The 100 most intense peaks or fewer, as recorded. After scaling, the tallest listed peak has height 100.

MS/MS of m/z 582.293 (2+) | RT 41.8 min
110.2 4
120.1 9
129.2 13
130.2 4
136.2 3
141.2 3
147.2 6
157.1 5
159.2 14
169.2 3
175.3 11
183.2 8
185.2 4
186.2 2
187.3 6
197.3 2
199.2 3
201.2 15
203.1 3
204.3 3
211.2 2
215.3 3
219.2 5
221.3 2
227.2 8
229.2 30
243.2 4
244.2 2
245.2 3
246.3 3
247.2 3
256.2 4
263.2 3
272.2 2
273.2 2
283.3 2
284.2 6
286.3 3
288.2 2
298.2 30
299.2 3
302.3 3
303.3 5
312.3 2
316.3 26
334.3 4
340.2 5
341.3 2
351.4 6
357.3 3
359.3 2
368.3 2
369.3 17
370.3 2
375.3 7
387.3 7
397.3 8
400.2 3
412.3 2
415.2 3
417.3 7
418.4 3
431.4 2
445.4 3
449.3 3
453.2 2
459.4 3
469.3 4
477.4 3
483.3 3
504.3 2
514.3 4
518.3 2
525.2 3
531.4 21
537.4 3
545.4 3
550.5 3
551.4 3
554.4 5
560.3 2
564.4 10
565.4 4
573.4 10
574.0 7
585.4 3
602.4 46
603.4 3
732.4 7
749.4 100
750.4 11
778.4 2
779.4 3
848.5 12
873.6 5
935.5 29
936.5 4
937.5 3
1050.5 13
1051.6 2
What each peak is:
120.1: Imm-F
157.1: y1-H2O
175.3: y1
201.2: a2
211.2: b2-H2O
229.2: b2
286.3: y2-NH3
288.2: a3
298.2: b3-H2O
303.3: y2
316.3: b3
387.3: a4
397.3: b4-H2O
417.3: y3
514.3: y4-NH3
531.4: y4
573.4: precursor-H2O^2+
585.4: y5-NH3
602.4: y5
603.4: y5 isotope
732.4: y6-NH3
749.4: y6
750.4: y6 isotope
848.5: y7
935.5: y8
936.5: y8 isotope
1050.5: y9
1051.6: y9 isotope
Best candidate: LDSVFANNQR (99%)
Modified residues: none; Elemental formula: C49H78N16O17; Share of listed intensity explained: 59%; Bond coverage: 9 of 9; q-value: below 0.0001; From protein: Uncharacterized protein (SPN3US_0174, G5DER7); Location: 31-40; Organism: Salmonella phage; Precursor neutral mass: 1162.571 Da; Order taken from the database: none

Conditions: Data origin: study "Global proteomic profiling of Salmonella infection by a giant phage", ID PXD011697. Source species: Salmonella phage SPN3US. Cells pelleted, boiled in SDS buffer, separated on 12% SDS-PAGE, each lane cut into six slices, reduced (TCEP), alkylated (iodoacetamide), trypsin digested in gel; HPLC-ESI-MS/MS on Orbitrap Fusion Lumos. Sample details: material: cells; medium: M9CA medium with glucose. The digest was prepared with trypsin. MS used: Orbitrap Fusion Lumos. MS2 resolution: low (0.5 m/z tolerance).